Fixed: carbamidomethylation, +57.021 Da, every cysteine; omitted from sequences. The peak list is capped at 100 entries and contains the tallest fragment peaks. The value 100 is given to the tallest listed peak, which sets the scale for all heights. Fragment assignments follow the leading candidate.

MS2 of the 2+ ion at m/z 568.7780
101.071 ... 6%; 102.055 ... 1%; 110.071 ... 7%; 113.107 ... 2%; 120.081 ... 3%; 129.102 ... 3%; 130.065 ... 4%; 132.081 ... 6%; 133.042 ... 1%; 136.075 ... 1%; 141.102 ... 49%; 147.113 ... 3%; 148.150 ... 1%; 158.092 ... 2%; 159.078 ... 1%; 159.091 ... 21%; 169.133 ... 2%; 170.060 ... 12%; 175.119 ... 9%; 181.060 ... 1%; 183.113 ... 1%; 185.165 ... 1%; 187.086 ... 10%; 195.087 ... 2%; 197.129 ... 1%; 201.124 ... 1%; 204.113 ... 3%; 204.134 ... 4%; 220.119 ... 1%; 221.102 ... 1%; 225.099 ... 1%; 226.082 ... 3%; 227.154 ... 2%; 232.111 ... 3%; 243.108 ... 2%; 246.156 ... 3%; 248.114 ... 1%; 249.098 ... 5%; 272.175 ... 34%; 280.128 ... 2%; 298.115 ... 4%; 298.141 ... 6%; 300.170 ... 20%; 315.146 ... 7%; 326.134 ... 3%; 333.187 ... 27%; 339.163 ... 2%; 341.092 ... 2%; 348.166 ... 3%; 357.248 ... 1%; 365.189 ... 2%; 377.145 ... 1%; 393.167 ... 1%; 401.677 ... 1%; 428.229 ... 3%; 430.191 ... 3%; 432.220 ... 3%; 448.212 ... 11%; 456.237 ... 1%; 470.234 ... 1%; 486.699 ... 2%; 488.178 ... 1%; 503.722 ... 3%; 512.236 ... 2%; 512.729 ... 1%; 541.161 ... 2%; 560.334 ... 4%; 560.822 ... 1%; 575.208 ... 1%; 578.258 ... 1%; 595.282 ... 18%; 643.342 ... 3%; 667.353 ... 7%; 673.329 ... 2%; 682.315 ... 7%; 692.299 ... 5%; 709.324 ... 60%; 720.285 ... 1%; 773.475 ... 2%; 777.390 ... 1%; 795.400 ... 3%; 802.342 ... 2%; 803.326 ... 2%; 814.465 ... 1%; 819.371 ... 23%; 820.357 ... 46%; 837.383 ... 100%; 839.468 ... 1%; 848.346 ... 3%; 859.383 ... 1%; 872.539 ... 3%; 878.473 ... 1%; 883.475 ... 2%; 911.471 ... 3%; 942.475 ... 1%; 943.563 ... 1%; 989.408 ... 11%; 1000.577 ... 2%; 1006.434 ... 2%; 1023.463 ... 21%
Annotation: 175.119 [y1 +R]; 246.156 [y2 +A]; 333.187 [y3 +S]; 448.212 [y4 +D]; 595.282 [y5 +F]; 298.141 [y5^2]; 709.324 [y6 +N]; 837.383 [y7 +Q]; 1023.463 [y8 +W]; 512.236 [y8^2]; 300.170 [b2 +IW]; 428.229 [b3 +Q]; 158.092 [y1-17]; 578.258 [y5-17]; 692.299 [y6-17]; 819.371 [y7-18]; 820.357 [y7-17]; 1006.434 [y8-17]; 503.722 [y8-17^2]; 272.175 [a2]; 159.078 [int SA]; 243.108 [int QN]; 315.146 [int WQ]; 377.145 [int NFD]; 101.071 [Imm-Q]; 120.081 [Imm-F]; 159.091 [Imm-W]
Call: IWQNFDSAR
Estimated confidence: 99%
Mods: none | Elemental formula: C51H73N15O15 | Theoretical neutral mass: 1135.5411 Da | Precursor error: +0.3 ppm | Explained intensity: 65% | Cleavages seen: 8 of 8 | Neutral mass: 1135.541 Da

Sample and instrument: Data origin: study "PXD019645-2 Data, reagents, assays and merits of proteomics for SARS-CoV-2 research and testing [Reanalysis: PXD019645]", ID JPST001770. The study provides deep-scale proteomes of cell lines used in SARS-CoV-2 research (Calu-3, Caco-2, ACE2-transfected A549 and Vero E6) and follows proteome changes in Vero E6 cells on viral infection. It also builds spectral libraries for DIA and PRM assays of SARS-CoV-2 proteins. The protease used was trypsin. Mass spectrometer used: Orbitrap Fusion Lumos.